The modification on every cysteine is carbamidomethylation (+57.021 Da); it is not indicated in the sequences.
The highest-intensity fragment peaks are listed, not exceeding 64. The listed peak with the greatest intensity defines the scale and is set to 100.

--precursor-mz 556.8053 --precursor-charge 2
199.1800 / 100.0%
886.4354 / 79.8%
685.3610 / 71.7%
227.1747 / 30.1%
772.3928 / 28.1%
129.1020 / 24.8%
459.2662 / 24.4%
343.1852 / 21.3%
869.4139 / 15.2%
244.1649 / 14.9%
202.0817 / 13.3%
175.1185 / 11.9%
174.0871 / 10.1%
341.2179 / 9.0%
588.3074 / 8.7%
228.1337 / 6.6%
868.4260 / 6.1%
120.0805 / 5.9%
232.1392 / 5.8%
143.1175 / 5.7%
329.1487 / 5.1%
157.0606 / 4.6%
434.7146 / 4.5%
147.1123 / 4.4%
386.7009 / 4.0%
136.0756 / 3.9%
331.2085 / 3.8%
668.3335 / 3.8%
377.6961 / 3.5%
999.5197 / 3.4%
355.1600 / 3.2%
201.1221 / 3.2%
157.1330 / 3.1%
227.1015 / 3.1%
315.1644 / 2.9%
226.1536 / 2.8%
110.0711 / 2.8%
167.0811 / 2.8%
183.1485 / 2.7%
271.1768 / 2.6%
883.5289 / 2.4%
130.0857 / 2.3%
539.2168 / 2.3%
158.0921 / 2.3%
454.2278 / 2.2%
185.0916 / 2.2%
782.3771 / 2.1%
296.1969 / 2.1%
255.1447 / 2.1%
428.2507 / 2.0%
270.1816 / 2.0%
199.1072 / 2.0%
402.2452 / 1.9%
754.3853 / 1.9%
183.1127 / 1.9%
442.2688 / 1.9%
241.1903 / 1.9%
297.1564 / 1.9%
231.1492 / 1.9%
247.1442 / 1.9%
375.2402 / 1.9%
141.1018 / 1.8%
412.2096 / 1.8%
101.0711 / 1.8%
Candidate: LINSPEGAVGR
Assignment confidence: confident
Lower-ranked matches: n/a
PTMs: none
Explained intensity: 81%
Backbone bonds with an ion: 10 of 10
From protein: Deoxyribonuclease-2-alpha (DNASE2, O00115)
Organism: Homo sapiens
Measured neutral mass: 1111.596 Da
Order not shown by the fragments: none
Fragment matches: y1 175.1185 | y2 232.1392 | y3 331.2085 | y4 402.2452 | y5 459.2662 | y6 588.3074 | y7 685.3610 | y7++ 343.1852 | y8 772.3928 | y8++ 386.7009 | y9 886.4354 | y10 999.5197 | b2 227.1747 | b3 341.2179 | b4 428.2507 | y1-NH3 158.0921 | y7-NH3 668.3335 | y8-H2O 754.3853 | y8-H2O++ 377.6961 | y9-H2O 868.4260 | y9-NH3 869.4139 | y9-H2O++ 434.7146 | a2 199.1800 | SP-H2O internal 167.0811 | NS-CO internal 174.0871 | SP internal 185.0916 | PE-CO internal 199.1072 | NS internal 202.0817 | PE internal 227.1015 | IN internal 228.1337 | INS-H2O internal 297.1564 | INS internal 315.1644 | PEGA internal 355.1600 | PEGAV internal 454.2278

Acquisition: The sample was prepared from Homo sapiens. The peptide ions were fragmented by HCD.